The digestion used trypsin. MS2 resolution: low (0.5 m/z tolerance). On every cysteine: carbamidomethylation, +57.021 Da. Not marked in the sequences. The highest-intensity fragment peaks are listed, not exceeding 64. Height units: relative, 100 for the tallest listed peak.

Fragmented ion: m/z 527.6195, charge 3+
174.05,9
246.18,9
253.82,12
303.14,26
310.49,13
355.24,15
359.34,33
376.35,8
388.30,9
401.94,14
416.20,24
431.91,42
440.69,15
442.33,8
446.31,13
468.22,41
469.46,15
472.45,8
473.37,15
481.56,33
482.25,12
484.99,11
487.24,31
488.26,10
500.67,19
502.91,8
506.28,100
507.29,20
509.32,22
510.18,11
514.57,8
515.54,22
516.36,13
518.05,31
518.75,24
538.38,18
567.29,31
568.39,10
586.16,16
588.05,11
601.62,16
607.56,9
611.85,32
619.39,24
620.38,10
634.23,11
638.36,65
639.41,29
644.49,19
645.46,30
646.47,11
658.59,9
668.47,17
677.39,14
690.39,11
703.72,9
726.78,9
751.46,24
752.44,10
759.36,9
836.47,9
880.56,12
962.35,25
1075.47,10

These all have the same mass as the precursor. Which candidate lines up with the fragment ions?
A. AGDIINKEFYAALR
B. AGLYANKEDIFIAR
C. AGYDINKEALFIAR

Answer C: AGYDINKEALFIAR.

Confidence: 99%
Peak assignments:
- y2, 246.18
- y3, 359.34
- y4, 506.28
- y4(2+), 253.82
- y5, 619.39
- y6, 690.39
- y10(2+), 588.05
- y11(2+), 645.46
- y12(2+), 726.78
- b6, 634.23
- b8(2+), 446.31
- b9, 962.35
- b9(2+), 481.56
- b10, 1075.47
- b10(2+), 538.38
- b11(2+), 611.85
- b12(2+), 668.47
- b13(2+), 703.72
- y4 13C, 507.29
- y5 13C, 620.38